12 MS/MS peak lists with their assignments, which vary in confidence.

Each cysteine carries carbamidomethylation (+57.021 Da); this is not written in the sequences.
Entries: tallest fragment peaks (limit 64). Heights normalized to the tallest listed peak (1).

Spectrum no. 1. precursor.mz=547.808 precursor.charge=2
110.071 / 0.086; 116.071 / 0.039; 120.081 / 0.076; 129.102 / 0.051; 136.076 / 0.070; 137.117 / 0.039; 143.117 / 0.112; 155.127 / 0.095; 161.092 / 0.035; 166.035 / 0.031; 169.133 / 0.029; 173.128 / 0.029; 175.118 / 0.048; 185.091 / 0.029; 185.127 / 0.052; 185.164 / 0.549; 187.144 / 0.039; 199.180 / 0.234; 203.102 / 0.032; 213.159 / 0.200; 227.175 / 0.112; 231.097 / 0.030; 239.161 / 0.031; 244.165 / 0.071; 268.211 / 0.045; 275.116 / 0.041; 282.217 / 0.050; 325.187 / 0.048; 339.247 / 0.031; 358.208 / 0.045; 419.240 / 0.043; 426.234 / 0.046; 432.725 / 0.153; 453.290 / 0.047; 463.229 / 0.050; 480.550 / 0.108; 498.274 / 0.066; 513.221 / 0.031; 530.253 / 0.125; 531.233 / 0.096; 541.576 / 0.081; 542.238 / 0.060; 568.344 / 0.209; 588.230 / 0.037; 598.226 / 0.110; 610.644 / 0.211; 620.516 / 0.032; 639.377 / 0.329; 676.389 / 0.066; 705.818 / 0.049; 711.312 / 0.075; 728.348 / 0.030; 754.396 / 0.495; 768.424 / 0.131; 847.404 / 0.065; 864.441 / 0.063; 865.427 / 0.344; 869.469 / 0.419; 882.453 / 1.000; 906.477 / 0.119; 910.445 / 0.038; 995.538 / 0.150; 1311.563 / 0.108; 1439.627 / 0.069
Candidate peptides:
1) VLQDWNALK[+8.0142]	0.99
Identified fragments: 155.127 [y(1)]; 268.211 [y(2)]; 339.247 [y(3)]; 453.290 [y(4)]; 754.396 [y(6)]; 882.453 [y(7)]; 995.538 [y(8)]; 498.274 [y(8)^2]; 213.159 [b(2)]; 137.117 [y(1)-H2O]; 864.441 [y(7)-H2O]; 865.427 [y(7)-NH3]; 432.725 [y(7)-H2O^2]; 185.164 [a(2)]; 185.127 [internal AL]

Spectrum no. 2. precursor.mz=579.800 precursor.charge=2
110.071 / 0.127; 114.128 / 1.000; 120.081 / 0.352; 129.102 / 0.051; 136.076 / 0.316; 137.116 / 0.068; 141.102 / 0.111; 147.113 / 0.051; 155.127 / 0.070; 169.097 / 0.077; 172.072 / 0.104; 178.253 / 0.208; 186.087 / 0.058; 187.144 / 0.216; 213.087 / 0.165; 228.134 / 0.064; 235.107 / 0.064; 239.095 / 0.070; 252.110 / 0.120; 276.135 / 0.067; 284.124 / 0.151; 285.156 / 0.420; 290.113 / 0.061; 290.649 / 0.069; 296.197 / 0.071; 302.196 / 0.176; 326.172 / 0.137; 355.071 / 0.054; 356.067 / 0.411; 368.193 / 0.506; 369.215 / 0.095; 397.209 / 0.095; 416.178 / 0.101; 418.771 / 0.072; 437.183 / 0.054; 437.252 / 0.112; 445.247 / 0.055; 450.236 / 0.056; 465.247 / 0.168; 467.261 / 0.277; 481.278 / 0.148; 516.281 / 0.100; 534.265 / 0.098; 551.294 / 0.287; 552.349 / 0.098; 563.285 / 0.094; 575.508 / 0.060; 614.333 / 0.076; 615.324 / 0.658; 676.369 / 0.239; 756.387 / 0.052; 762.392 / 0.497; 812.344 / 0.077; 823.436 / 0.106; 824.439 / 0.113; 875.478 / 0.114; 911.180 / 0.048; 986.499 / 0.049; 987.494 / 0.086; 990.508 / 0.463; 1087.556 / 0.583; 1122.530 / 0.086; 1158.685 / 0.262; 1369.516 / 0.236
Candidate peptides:
1) APDLFPTDFK[+8.0142]	0.99
Identified fragments: 155.127 [y(1)]; 302.196 [y(2)]; 615.324 [y(5)]; 762.392 [y(6)]; 875.478 [y(7)]; 990.508 [y(8)]; 1087.556 [y(9)]; 169.097 [b(2)]; 284.124 [b(3)]; 397.209 [b(4)]; 137.116 [y(1)-H2O]; 141.102 [a(2)]; 369.215 [a(4)]; 326.172 [internal PDL]; 120.081 [immonium F]

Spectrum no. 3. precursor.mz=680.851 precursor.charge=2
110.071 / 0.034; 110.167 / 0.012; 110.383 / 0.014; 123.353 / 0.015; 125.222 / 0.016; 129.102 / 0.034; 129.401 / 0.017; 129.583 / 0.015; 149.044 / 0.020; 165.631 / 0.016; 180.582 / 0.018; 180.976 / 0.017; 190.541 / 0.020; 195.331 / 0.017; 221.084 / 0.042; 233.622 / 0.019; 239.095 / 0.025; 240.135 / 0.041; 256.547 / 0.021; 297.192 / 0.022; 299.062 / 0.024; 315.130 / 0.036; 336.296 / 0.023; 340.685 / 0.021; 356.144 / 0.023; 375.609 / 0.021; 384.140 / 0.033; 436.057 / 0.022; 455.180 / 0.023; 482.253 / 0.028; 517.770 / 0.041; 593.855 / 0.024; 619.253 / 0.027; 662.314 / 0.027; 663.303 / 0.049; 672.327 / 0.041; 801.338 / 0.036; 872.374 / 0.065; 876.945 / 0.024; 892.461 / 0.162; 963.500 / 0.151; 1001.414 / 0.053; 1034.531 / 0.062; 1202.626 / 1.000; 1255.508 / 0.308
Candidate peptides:
1) SAPAAAGGDK[+8.0142]EAAAR[+10.0083]	0.35
2) another sequence or form	0.65
Identified fragments: 892.461 [y(9)]; 963.500 [y(10)]; 482.253 [y(10)^2]; 1034.531 [y(11)]; 517.770 [y(11)^2]; 1202.626 [y(13)]; 240.135 [internal APA]

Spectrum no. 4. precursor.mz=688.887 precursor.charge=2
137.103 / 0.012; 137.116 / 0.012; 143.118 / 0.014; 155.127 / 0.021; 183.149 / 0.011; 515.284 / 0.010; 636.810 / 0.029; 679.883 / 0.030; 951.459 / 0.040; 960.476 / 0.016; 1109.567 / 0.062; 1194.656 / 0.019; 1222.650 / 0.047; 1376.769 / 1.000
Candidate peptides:
1) ISVR[+10.0083]EPMQTGIK[+8.0142]	0.60
2) another sequence or form	0.40
Identified fragments: 155.127 [y(1)]; 1109.567 [b(10)]; 1222.650 [b(11)]; 137.116 [y(1)-H2O]; 1194.656 [a(11)]; 679.883 [parent-H2O^2]; 1376.769 [parent]

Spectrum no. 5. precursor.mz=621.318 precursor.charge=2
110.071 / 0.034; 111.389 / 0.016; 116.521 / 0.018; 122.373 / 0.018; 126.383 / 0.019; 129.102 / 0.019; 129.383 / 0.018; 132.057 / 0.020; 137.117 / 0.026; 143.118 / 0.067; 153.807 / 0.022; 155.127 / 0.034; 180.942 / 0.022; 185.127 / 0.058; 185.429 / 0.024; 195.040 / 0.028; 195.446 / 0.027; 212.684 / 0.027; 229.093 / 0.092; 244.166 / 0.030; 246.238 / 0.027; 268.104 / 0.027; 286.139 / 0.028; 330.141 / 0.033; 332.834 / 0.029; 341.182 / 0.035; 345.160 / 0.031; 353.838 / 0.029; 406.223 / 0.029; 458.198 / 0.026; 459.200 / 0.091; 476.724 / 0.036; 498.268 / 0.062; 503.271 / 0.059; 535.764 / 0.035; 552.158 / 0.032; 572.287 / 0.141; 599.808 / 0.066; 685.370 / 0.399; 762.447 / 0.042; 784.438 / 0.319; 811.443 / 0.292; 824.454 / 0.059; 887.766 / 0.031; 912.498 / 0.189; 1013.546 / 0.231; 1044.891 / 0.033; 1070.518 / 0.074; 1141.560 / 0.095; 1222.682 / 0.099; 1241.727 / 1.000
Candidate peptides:
1) NNTQVLINCR[+10.0083]	0.99
Identified fragments: 185.127 [y(1)]; 345.160 [y(2)]; 459.200 [y(3)]; 572.287 [y(4)]; 685.370 [y(5)]; 784.438 [y(6)]; 912.498 [y(7)]; 1013.546 [y(8)]; 229.093 [b(2)]; 330.141 [b(3)]; 458.198 [b(4)]; 498.268 [y(8)-H2O^2]

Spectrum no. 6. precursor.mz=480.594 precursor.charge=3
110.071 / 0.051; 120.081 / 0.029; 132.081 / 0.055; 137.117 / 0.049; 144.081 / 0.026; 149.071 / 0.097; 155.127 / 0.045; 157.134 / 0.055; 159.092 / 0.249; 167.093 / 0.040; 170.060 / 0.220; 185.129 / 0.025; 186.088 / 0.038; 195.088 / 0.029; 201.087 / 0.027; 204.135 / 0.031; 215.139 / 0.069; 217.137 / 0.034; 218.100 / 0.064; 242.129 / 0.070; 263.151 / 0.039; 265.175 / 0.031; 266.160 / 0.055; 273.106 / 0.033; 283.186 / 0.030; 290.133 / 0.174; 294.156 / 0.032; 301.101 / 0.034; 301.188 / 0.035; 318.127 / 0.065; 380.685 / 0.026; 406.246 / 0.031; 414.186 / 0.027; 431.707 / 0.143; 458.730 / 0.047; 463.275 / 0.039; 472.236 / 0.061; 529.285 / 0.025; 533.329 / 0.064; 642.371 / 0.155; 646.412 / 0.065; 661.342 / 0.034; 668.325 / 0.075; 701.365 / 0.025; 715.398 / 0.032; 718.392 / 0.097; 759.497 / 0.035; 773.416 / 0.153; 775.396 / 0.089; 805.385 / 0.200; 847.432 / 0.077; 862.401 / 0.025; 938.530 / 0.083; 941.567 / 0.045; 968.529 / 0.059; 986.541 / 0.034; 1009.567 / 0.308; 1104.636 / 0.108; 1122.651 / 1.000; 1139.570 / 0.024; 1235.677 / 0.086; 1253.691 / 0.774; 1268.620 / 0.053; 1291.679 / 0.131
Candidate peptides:
1) WMLAGR[+10.0083]PHPTQK[+8.0142]	0.99
Identified fragments: 155.127 [y(1)]; 283.186 [y(2)]; 715.398 [y(6)]; 938.530 [y(8)]; 1009.567 [y(9)]; 1122.651 [y(10)]; 1253.691 [y(11)]; 318.127 [b(2)]; 137.117 [y(1)-H2O]; 265.175 [y(2)-H2O]; 266.160 [y(2)-NH3]; 463.275 [y(4)-H2O]; 1104.636 [y(10)-H2O]; 1235.677 [y(11)-H2O]; 1268.620 [b(11)-NH3]; 290.133 [a(2)]; 157.134 [internal LA-CO]; 185.129 [internal LA]; 110.071 [immonium H]; 159.092 [immonium W]

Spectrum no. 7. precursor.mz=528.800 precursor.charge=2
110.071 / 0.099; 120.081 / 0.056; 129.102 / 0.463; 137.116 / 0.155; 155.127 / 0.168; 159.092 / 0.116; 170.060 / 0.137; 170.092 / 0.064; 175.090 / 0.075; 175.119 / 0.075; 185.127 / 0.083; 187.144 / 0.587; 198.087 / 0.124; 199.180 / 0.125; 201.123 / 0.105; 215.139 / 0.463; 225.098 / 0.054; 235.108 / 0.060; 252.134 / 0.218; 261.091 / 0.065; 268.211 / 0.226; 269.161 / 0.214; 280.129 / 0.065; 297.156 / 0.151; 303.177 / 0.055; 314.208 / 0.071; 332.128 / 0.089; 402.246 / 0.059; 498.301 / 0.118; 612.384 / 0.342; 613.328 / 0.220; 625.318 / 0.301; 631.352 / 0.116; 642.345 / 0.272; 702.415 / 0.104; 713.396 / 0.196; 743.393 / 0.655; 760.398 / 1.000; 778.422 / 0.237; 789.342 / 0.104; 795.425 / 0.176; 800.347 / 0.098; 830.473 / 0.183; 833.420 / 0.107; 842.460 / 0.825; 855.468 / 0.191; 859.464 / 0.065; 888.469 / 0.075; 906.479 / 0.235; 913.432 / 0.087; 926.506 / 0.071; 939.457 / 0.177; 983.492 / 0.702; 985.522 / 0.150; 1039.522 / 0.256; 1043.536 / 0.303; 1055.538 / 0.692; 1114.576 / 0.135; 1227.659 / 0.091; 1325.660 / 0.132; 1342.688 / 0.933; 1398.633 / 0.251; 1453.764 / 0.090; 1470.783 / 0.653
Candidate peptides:
1) TLVTLEQSR[+10.0083]	0.98
Identified fragments: 185.127 [y(1)]; 642.345 [y(5)]; 743.393 [y(6)]; 842.460 [y(7)]; 215.139 [b(2)]; 314.208 [b(3)]; 625.318 [y(5)-NH3]; 187.144 [a(2)]

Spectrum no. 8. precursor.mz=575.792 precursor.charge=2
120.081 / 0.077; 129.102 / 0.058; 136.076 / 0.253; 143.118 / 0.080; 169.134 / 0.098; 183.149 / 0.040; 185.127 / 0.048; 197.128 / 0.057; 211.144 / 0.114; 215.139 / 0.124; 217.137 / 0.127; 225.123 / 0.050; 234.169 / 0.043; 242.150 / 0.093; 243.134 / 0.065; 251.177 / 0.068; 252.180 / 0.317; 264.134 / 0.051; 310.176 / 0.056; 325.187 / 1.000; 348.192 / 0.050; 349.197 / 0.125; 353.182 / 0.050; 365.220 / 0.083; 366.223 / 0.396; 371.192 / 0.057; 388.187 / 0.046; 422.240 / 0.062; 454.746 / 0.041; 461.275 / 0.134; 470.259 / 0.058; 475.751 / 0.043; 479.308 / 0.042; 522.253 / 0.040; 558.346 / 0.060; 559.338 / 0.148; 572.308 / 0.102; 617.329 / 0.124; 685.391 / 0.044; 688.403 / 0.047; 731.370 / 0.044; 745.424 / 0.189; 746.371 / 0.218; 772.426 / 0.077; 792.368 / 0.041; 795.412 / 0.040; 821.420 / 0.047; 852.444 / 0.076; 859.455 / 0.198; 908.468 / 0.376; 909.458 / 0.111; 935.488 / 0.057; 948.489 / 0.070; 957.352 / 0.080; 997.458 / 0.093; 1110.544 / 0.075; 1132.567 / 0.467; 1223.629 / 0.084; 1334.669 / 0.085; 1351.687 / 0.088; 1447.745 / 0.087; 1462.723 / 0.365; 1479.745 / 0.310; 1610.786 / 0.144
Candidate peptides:
1) QYIEFVADR[+10.0083]	0.90
Identified fragments: 185.127 [y(1)]; 371.192 [y(3)]; 470.259 [y(4)]; 617.329 [y(5)]; 746.371 [y(6)]; 859.455 [y(7)]; 353.182 [y(3)-H2O]; 388.187 [b(3)-NH3]; 264.134 [a(2)]; 120.081 [immonium F]; 136.076 [immonium Y]

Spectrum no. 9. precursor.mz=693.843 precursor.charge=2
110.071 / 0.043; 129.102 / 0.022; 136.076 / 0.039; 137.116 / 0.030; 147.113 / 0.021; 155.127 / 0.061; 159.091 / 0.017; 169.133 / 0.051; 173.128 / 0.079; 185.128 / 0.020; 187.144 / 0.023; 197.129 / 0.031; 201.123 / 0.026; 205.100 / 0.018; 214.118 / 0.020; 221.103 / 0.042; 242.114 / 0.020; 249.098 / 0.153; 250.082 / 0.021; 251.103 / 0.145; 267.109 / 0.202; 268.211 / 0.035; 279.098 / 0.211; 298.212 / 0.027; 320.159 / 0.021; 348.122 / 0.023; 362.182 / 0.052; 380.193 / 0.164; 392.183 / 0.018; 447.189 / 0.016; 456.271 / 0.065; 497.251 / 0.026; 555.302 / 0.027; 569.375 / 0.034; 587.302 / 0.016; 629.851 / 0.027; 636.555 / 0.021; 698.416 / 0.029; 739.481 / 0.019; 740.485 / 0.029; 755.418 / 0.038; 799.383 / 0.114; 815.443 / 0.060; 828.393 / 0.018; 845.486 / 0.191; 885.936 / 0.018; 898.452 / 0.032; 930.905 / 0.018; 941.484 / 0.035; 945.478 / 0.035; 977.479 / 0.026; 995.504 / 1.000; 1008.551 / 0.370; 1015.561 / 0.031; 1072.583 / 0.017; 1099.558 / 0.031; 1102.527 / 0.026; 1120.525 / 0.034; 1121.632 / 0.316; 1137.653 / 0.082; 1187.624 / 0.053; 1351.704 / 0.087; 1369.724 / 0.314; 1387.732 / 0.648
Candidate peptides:
1) DYIPVDQEELR[+10.0083]	0.99
Identified fragments: 185.128 [y(1)]; 298.212 [y(2)]; 799.383 [y(6)]; 898.452 [y(7)]; 995.504 [y(8)]; 279.098 [b(2)]; 392.183 [b(3)]; 251.103 [a(2)]; 136.076 [immonium Y]

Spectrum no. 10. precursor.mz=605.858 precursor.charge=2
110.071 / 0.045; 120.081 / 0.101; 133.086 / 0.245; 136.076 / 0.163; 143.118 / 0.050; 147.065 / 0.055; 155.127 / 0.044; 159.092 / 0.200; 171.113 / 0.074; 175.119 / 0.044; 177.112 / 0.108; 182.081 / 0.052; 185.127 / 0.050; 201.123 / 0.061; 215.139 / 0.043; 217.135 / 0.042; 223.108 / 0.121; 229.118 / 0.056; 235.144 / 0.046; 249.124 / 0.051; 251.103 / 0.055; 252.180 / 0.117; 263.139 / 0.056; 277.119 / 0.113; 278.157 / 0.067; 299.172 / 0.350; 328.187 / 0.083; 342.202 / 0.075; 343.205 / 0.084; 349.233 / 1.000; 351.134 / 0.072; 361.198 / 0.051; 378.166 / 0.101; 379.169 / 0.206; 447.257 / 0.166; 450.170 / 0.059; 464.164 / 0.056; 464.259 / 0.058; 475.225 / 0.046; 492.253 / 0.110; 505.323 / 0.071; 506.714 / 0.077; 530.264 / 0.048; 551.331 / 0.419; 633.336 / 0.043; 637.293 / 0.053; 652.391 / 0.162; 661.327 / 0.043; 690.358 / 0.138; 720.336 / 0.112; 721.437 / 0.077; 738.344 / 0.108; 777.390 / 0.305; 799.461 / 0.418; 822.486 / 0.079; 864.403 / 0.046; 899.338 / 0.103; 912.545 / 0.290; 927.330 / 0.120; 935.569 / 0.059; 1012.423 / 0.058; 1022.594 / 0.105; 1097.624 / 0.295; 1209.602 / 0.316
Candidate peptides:
1) IGQLFFGVPPK[+8.0142]	0.99
Identified fragments: 155.127 [y(1)]; 252.180 [y(2)]; 349.233 [y(3)]; 505.323 [y(5)]; 652.391 [y(6)]; 799.461 [y(7)]; 912.545 [y(8)]; 1097.624 [y(10)]; 171.113 [b(2)]; 299.172 [b(3)]; 143.118 [a(2)]; 120.081 [immonium F]

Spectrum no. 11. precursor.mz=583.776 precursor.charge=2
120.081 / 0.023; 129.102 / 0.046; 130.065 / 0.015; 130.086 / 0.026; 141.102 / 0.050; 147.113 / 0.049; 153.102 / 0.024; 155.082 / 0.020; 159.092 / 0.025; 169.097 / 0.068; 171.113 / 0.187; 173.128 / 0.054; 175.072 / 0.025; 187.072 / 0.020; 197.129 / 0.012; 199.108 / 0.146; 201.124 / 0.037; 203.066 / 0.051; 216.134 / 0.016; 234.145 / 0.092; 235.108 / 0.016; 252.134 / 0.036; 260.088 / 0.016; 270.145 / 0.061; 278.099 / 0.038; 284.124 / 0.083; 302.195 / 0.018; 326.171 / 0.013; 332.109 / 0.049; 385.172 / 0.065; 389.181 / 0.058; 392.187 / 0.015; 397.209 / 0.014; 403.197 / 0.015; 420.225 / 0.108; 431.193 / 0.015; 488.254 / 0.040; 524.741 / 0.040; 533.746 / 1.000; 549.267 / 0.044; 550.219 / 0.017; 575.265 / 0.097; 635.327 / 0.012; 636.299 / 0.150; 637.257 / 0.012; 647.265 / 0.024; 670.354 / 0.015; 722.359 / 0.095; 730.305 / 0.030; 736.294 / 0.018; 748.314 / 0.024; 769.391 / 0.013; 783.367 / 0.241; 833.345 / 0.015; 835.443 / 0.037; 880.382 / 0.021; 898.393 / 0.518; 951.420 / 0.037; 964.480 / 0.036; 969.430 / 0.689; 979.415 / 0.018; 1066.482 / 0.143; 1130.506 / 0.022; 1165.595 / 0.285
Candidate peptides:
1) SDEISFADFK[+8.0142]	0.85
2) another sequence or form	0.15
Identified fragments: 302.195 [y(2)]; 635.327 [y(5)]; 722.359 [y(6)]; 835.443 [y(7)]; 964.480 [y(8)]; 203.066 [b(2)]; 332.109 [b(3)]; 175.072 [a(2)]; 575.265 [parent-NH3^2]; 120.081 [immonium F]

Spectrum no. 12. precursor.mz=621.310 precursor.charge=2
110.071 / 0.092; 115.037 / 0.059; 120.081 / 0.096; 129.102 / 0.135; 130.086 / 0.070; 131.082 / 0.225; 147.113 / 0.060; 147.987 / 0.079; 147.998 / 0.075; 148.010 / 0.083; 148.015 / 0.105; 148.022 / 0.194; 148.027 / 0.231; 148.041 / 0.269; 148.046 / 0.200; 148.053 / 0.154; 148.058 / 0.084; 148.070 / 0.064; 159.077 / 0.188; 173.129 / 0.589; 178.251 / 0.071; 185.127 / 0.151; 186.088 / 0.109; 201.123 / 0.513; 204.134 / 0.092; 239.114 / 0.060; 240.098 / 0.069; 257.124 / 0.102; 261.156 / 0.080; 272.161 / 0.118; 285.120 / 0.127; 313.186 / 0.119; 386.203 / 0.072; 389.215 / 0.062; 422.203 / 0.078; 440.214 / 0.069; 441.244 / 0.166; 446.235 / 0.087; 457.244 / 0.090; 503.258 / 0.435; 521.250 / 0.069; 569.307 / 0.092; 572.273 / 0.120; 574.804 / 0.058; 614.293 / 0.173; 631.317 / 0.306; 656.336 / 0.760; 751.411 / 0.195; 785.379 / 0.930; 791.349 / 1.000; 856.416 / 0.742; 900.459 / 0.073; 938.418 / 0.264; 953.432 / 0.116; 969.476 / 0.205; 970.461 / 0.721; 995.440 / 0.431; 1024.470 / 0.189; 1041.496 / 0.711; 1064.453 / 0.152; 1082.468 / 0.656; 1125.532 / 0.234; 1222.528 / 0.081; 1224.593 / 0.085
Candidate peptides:
1) SLANAESQQQR[+10.0083]	0.99
Identified fragments: 185.127 [y(1)]; 313.186 [y(2)]; 441.244 [y(3)]; 569.307 [y(4)]; 656.336 [y(5)]; 785.379 [y(6)]; 856.416 [y(7)]; 970.461 [y(8)]; 1041.496 [y(9)]; 521.250 [y(9)^2]; 201.123 [b(2)]; 272.161 [b(3)]; 386.203 [b(4)]; 457.244 [b(5)]; 953.432 [y(8)-NH3]; 1024.470 [y(9)-NH3]; 440.214 [b(5)-NH3]; 173.129 [a(2)]; 186.088 [internal AN]; 257.124 [internal QQ]

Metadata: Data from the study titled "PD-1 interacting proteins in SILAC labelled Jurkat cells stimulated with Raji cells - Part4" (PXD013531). The sample under study is from Homo sapiens. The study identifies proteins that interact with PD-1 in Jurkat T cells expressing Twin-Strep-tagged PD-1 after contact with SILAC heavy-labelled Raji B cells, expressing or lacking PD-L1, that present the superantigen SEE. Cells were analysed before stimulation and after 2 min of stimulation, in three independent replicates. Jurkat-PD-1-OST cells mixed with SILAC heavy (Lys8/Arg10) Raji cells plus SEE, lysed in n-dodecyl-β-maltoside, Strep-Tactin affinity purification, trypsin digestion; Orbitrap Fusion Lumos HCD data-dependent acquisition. Digestion was done with trypsin. MS instrument: Orbitrap Fusion Lumos. Multiply charged fragments may be listed at their singly charged m/z, since the data were charge-deconvoluted.